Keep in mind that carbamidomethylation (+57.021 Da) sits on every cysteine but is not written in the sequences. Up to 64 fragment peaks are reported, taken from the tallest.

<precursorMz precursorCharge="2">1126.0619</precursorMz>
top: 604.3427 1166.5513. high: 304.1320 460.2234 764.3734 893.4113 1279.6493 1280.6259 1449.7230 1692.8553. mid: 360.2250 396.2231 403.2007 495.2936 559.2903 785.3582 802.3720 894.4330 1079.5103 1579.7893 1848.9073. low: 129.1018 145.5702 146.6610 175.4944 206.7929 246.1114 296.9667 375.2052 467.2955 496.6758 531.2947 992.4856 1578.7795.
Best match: VGM[Oxidation]VGVNEGLISSVECPFGGVK
Match probability: 99%
Modified residues: oxidation on M3
Matched intensity: 84%
Bonds covered: 14 of 21
Peak annotations:
ion	m/z
a2+	129.1018
b3+	304.1320
y4+	360.2250
a4+	375.2052
b5-CH4SO+	396.2231
b4+	403.2007
b5+	460.2234
b6-CH4SO+	495.2936
a6+	531.2947
b6+	559.2903
y6+	604.3427
y7+	764.3734
b8-NH3+	785.3582
b8+	802.3720
y8+	893.4113
y9+	992.4856
y10+	1079.5103
y11+	1166.5513
y12+	1279.6493
y14+	1449.7230
y15+	1578.7795
y16+	1692.8553
y18+	1848.9073

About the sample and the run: Sample from Homo sapiens. Sample conditions: method: Q Exactive, LC-MS/MS. Fragmentation used: HCD.